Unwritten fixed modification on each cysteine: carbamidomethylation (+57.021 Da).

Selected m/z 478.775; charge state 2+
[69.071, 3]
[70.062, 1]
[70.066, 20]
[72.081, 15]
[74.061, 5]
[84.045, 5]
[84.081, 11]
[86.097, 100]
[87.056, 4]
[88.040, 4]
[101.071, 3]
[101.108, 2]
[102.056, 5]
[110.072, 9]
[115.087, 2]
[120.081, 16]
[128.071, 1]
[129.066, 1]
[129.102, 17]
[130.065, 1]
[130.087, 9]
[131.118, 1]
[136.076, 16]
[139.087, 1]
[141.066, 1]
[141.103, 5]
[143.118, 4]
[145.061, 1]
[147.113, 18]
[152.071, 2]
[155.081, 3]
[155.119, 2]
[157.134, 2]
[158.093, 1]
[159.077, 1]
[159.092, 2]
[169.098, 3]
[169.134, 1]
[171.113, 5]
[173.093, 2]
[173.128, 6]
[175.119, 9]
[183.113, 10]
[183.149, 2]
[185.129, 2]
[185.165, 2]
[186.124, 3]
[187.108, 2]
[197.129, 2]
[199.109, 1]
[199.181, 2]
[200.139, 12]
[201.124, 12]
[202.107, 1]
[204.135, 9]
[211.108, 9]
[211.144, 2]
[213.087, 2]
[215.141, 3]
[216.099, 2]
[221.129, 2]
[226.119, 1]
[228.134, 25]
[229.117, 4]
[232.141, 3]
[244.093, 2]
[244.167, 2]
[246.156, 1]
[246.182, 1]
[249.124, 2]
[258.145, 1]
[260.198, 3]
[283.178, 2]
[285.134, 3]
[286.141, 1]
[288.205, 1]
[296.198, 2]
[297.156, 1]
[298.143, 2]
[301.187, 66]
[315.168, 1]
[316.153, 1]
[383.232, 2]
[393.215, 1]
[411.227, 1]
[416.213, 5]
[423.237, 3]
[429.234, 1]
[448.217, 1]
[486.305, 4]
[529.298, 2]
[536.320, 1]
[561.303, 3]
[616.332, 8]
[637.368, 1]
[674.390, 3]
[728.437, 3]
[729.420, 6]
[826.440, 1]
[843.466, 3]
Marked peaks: y_1 at 147.113 | y_2 at 204.135 | y_3 at 301.187 | y_4 at 416.213 | y_5 at 529.298 | y_6 at 616.332 | y_7 at 729.420 | b_2 at 228.134 | y_1-H2O at 129.102 | y_1-NH3 at 130.087 | y_2-H2O at 186.124 | y_2-NH3 at 187.108 | y_3-H2O at 283.178 | b_2-NH3 at 211.108 | b_4-NH3 at 411.227 | a_2 at 200.139 | PG internal at 155.081 | LS-CO internal at 173.128 | LS-H2O internal at 183.113 | LS internal at 201.124 | DP internal at 213.087 | ID internal at 229.117 | NLS-H2O internal at 297.156 | NLS internal at 315.168 | SID internal at 316.153 | LSID internal at 429.234 | imm(P) at 70.066 | imm(K-NH3) at 84.081 | imm(L/I) at 86.097 | imm(N) at 87.056 | imm(D) at 88.040 | imm(K) at 101.108
Peptide matches: {"INLSIDPGK": 0.99}
Modified residues: none; Chemical formula: C42H73N11O14; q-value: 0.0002; Protein match: HAlF transporter (PGP related) (haf-7, Q9U275); Residues the ladder does not order: I1-N2

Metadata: Organisms in this study: Caenorhabditis elegans and Homo sapiens. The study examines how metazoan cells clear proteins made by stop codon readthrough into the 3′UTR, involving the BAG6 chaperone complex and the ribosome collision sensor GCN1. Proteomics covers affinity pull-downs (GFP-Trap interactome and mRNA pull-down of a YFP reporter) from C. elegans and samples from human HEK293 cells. enzyme=trypsin. The measurements used Q Exactive HF as the mass spectrometer and HCD for fragmentation.